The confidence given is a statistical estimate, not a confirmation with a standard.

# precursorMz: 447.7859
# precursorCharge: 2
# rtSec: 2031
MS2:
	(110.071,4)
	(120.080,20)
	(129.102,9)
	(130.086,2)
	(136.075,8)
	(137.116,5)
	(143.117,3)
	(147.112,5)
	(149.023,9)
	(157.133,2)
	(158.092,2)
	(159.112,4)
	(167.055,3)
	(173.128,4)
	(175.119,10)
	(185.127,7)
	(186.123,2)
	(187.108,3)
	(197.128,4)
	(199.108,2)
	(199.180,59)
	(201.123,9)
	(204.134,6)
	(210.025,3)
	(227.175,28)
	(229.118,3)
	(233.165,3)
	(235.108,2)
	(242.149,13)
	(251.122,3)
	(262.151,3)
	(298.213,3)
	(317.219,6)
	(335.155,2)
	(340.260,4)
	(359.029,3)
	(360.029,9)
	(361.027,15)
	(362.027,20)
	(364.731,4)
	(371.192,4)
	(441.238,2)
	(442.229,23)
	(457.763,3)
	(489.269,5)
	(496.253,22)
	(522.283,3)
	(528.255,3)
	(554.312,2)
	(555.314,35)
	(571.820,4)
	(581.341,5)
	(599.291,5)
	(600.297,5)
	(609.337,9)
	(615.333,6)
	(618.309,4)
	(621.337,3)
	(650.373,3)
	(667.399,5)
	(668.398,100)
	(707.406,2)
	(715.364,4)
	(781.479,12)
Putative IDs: {"IILLAEGR[+10.0083]": 0.99}
PTMs: a heavy SILAC label on R8; Mass error: -0.1 ppm; Explained intensity: 50%; Organism: Homo sapiens; Neutral mass: 893.557 Da; Residues whose order the peaks leave open: none
Assignments: y1 = 185.127, a2 = 199.180, b2 = 227.175, y2 = 242.149, int(LLA) = 298.213, b3 = 340.260, y3 = 371.192, y4 = 442.229, y5 = 555.314, y6 = 668.398, y7 = 781.479

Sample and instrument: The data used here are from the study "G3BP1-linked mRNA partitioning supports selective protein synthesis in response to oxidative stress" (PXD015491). Species sampled: Homo sapiens. Sample details: strain: PC-3; material: cells; extract: streptavidin pull-down of APEX-biotinylated proteins; silac mix: light empty-vector APEX control and heavy APEX-G3BP1. Enzyme: trypsin. Acquisition details: instrument Orbitrap Fusion Lumos, fragmentation HCD.